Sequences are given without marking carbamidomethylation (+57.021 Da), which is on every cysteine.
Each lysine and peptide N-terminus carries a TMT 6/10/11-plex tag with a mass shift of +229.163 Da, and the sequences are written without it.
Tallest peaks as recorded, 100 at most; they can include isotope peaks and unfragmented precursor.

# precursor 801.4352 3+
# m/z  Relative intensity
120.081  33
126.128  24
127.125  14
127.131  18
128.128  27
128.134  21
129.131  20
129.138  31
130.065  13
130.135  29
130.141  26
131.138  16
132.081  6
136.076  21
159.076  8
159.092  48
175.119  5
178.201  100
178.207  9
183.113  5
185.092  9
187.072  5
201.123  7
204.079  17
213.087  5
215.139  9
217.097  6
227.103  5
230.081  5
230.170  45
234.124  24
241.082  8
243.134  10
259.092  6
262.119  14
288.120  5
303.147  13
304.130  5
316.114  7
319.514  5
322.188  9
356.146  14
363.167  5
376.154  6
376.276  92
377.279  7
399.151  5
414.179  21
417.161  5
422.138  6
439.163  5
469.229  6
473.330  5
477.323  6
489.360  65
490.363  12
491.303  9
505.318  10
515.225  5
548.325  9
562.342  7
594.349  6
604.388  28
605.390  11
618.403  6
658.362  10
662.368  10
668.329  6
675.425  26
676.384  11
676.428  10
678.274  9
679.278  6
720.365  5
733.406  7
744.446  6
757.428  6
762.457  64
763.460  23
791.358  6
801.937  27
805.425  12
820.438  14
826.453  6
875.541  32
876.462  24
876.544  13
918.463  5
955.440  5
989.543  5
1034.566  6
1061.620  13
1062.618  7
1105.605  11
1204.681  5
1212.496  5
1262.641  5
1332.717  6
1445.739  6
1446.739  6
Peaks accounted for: y1 +K (376.28); y2 +D (491.30); y3 +G (548.33); y4 +N (662.37); y5 +A (733.41); y6 +S (820.44); y8 +TI (1034.57); y9 +A (1105.61); y10 +V (1204.68); b5 (757.43); y11-NH3^2+ (658.36); whole tag (230.17); reporter (126.13); reporter (127.13); reporter (127.13); reporter (128.13); reporter (128.13); reporter (129.13); reporter (129.14); reporter (130.14); reporter (130.14); reporter (131.14); y1 isotope (377.28)
Proposed peptide: VTTPEEIAQVATISANGDK
Assignment confidence: 90%
Other candidates: none
Modified residues: only the fixed ones | Elemental formula: C98[13C]8H178N24[15N]2O36 | Monoisotopic mass: 2401.3106 Da | Precursor mass error: -11.2 ppm | Bonds covered: 10 of 18 | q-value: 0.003 | Protein: 60 kDa heat shock protein, mitochondrial (Hspd1, P63038) | Specificity: one end was not made by the enzyme

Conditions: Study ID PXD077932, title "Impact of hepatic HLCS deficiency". This sample is of Mus musculus origin. Sample conditions: run type: fraction series; material: liver; genotype: Hlcs floxed; time: 24 h fasted; tmt mix: eGFP-injected control and iCre-injected Hlcs liver knockout; fraction: 3. Digestion protease: trypsin. MS2 spectra: HCD, acquired on Orbitrap Fusion Lumos.